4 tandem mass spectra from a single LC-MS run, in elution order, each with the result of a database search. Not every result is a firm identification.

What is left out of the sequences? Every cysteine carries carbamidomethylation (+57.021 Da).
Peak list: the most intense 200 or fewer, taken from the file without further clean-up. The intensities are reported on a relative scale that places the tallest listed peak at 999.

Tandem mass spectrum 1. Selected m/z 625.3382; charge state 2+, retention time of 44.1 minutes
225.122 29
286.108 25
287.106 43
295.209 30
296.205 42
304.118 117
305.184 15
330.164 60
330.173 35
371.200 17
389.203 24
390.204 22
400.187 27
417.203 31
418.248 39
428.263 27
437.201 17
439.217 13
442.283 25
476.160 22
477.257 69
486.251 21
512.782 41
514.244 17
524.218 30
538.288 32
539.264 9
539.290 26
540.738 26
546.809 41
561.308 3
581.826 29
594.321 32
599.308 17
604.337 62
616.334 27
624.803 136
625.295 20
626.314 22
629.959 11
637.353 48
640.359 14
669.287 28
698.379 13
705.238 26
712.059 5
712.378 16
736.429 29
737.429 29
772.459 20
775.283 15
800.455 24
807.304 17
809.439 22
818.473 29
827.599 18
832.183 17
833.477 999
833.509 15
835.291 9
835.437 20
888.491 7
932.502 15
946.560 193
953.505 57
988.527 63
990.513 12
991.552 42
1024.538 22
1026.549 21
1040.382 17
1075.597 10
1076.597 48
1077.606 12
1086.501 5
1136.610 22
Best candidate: SSELPVVVEYK
Certainty: almost certain
Alternatives: -
Monoisotopic mass: 1248.6602 Da
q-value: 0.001
Residues the ladder does not order: E9-K11
Peak labels: b3-H2O = 286.108 | b3 = 304.118 | internal SEL = 330.164 | a4 = 389.203 | b4 = 417.203 | y3 = 439.217 | b5 = 514.244 | y4 = 538.288 | y10 2+ = 581.826 | p-H2O 2+ = 616.334 | y5 = 637.353 | b7 = 712.378 | y6 = 736.429 | y7 = 833.477 | y8 = 946.560 | y9 = 1075.597

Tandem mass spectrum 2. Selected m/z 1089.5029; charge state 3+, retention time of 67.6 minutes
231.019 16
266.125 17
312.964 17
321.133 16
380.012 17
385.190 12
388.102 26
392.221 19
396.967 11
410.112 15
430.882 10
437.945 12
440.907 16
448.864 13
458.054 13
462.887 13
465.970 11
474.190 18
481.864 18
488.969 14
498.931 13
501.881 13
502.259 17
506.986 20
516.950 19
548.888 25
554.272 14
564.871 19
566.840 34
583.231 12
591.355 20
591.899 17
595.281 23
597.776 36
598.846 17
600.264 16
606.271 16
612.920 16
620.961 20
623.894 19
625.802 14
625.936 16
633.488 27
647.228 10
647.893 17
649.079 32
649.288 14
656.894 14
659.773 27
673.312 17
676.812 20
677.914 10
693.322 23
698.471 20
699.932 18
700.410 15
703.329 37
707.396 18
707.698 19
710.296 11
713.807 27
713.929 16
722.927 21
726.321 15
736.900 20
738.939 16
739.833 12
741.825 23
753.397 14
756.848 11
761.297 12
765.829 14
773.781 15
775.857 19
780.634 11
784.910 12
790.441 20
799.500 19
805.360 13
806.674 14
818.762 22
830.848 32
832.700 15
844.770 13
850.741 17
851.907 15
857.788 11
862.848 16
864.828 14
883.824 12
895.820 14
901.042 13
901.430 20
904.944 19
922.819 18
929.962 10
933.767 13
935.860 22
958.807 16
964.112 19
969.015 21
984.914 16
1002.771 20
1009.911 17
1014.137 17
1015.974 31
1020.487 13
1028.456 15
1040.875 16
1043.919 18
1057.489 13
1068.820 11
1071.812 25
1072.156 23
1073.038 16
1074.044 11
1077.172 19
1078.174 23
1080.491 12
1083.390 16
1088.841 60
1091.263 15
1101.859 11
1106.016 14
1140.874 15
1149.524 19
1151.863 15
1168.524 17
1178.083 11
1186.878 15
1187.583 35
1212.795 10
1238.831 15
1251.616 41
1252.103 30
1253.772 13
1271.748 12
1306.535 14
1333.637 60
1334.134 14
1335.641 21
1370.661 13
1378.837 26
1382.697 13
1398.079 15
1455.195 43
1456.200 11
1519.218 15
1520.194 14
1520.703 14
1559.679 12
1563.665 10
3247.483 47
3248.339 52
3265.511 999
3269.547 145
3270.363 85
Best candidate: unidentified

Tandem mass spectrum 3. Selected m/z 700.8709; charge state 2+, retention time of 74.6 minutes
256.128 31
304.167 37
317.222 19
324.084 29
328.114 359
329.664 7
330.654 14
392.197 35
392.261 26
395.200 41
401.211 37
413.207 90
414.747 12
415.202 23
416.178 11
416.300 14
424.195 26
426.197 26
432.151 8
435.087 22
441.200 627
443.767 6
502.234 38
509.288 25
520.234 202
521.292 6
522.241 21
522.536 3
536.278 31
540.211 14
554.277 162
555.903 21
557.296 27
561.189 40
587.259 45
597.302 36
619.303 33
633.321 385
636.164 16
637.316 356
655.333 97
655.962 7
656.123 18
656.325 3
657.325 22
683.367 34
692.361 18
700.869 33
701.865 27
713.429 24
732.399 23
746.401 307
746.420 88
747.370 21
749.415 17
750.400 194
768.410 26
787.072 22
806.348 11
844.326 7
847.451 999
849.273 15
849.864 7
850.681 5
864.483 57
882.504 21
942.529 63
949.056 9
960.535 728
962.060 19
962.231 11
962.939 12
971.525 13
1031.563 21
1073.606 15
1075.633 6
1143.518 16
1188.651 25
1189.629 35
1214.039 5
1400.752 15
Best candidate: [Delta:H(2)C(2)]-EGDILTLLESER
Certainty: highly likely
Alternatives: -
Monoisotopic mass: 1399.7195 Da
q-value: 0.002
Residues the ladder does not order: E1-G2, E9-S10, E11-R12
Peak labels: y2 = 304.167 | b3 = 328.114 | b4 = 441.200 | y4-H2O = 502.234 | y4 = 520.234 | b5-H2O = 536.278 | b5 = 554.277 | y5 = 633.321 | b6-H2O = 637.316 | b6 = 655.333 | p-NH3 2+ = 692.361 | p 2+ = 700.869 | y6 = 746.401 | b7-H2O = 750.400 | b7 = 768.410 | y7 = 847.451 | y8-H2O = 942.529 | y8 = 960.535 | y9 = 1073.606 | y10 = 1188.651

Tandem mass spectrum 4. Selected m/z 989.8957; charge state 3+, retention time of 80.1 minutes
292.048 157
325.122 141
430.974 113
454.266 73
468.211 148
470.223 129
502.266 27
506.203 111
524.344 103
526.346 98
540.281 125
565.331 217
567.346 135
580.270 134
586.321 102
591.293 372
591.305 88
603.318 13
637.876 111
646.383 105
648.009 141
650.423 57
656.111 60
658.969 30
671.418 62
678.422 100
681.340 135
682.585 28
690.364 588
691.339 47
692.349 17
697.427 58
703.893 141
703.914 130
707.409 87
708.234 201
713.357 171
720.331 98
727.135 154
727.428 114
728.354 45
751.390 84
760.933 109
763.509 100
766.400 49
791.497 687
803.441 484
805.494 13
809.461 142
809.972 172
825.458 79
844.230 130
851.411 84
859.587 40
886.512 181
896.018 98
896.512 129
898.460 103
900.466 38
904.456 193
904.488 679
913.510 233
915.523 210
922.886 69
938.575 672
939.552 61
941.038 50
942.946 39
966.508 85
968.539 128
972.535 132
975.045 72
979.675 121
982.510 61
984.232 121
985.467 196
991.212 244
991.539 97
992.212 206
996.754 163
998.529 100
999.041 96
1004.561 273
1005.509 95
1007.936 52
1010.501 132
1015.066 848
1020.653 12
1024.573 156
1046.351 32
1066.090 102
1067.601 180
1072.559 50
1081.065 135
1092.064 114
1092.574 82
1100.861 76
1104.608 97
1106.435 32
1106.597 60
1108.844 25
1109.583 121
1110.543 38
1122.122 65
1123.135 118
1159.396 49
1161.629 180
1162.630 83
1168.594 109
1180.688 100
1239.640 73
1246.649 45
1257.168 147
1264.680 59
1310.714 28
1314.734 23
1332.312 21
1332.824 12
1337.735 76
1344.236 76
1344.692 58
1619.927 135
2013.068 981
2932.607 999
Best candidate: no reliable match

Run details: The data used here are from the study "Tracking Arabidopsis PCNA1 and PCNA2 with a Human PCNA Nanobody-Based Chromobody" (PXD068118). Taxon: Arabidopsis thaliana. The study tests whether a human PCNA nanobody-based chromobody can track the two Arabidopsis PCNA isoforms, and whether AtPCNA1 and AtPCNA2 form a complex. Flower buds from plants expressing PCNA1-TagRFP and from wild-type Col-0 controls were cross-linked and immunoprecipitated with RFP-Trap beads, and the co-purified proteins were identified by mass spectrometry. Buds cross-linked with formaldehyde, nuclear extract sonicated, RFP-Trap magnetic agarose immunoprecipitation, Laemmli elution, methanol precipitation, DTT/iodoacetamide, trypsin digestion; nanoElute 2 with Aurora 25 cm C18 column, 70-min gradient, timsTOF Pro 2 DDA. Experimental condition: material: flower buds; genotype: pPCNA1-PCNA1-TagRFP expressing; treatment: pull-down with RFP-Trap; extract: formaldehyde cross-linked RFP-Trap immunoprecipitate. Digestion: trypsin. The mass spectrometer used for acquisition was timsTOF Pro 2.